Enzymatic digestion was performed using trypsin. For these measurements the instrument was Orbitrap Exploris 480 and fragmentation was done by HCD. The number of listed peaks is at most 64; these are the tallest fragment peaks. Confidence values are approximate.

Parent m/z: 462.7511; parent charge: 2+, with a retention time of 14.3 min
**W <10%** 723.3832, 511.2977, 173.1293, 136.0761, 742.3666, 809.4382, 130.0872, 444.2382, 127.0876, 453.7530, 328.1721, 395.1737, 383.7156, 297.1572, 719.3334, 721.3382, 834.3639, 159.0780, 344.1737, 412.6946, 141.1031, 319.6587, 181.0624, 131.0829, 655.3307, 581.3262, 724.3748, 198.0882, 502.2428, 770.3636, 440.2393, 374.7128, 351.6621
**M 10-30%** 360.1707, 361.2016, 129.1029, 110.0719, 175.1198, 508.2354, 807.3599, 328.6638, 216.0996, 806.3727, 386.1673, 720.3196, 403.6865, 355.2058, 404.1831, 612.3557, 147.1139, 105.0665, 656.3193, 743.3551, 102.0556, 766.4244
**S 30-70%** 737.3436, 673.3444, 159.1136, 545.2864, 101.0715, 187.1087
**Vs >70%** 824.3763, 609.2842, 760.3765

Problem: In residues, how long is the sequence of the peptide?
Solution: It has 10 residues.

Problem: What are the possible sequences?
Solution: ASGPTGGHIK [almost certain]

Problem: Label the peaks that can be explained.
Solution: 110.07 [imm. H], 129.10 [y(1)-H2O], 130.09 [y(1)-NH3], 131.08 [a(2)], 147.11 [y(1)], 159.08 [b(2)], 198.09 [b(3)-H2O], 216.10 [b(3)], 355.21 [y(7)^2], 374.71 [y(8)-H2O^2], 383.72 [y(8)^2], 453.75 [prec-H2O^2], 511.30 [y(5)], 612.36 [y(6)], 760.38 [b(9)-H2O], 766.42 [y(8)]

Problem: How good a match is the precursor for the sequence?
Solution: m/z calculated: 462.7485. Resulting error: +5.6 ppm.

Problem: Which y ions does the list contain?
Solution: y1, y5, y6, y7 and y8.

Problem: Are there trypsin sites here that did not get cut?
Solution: It has none.